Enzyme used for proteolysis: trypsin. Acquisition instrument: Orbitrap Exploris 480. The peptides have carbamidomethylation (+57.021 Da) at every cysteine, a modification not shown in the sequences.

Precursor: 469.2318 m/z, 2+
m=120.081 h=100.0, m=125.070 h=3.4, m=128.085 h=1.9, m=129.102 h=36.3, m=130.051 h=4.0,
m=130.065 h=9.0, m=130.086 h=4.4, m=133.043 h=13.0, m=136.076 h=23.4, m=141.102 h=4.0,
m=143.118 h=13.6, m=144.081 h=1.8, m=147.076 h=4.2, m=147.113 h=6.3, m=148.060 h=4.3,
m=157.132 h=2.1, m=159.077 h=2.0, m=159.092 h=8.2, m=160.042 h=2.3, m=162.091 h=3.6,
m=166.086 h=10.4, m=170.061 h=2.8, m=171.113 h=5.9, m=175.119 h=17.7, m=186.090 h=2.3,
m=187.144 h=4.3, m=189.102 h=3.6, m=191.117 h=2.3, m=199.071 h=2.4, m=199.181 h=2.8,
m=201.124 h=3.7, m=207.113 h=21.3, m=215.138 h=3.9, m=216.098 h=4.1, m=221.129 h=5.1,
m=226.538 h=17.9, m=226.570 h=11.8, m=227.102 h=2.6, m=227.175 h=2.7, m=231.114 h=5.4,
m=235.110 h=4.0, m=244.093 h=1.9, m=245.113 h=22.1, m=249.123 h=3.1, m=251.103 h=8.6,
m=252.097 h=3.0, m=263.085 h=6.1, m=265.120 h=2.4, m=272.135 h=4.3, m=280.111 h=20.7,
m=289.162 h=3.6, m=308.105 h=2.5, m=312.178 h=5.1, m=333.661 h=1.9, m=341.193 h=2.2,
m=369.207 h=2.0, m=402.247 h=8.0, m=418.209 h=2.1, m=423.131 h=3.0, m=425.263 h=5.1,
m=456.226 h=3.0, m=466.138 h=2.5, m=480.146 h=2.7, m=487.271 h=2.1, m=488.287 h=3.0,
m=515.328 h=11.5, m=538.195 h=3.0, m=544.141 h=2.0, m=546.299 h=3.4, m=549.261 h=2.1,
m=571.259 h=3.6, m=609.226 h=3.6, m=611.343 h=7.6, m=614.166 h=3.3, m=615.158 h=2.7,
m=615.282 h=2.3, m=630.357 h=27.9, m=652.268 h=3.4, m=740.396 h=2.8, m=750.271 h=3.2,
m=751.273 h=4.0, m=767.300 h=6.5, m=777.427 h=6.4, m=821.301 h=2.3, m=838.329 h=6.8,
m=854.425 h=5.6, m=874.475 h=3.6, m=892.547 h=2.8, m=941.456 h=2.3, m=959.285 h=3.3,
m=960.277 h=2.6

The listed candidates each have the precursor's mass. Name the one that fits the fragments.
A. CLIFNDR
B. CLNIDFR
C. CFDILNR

C. Looking at matched b and y ions, we get 2 for A, 2 for B and 8 for C.

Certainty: confident
Ions assigned: 175.119 -> y1 +R; 289.162 -> y2 +N; 402.247 -> y3 +L; 515.328 -> y4 +I; 630.357 -> y5 +D; 777.427 -> y6 +F; 308.105 -> b2 +CF; 423.131 -> b3 +D; 272.135 -> y2-NH3; 133.043 -> a1; 280.111 -> a2; 120.081 -> F immonium